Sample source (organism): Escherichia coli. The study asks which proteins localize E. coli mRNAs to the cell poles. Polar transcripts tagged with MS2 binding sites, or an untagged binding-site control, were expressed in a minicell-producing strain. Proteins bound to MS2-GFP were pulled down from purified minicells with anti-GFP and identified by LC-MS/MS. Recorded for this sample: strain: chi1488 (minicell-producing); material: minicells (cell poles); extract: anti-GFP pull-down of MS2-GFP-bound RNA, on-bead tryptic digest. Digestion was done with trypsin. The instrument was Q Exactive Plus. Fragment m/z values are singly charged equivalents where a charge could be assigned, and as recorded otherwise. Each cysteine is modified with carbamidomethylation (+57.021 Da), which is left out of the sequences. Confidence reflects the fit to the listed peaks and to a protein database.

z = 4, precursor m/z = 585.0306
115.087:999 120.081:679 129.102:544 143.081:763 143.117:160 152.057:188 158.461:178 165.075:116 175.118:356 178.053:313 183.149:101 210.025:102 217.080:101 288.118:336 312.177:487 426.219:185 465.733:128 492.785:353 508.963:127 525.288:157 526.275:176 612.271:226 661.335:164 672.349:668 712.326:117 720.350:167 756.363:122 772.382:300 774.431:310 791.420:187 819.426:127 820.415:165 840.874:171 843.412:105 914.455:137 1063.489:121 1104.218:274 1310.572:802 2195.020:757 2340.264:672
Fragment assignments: a2 = 115.087, Imm-F = 120.081, b2 = 143.081, y1 = 175.118, internal SE = 217.080, internal ASE = 288.118, y2 = 312.177, y3 = 426.219, y4 = 525.288, y9++ = 612.271, y5 = 672.349, y11++ = 712.326, b8 = 772.382, y6 = 819.426, y14++ = 840.874, b9 = 843.412, b10 = 914.455, y8 = 1063.489, y19 = 2195.020
First choice: AASEAVKDAALSCDQ(+0.98)FFVNHR (prob. 0.95)
Modified residues: deamidation on Q15
Theoretical neutral mass: 2336.0855 Da
Share of listed intensity explained: 56%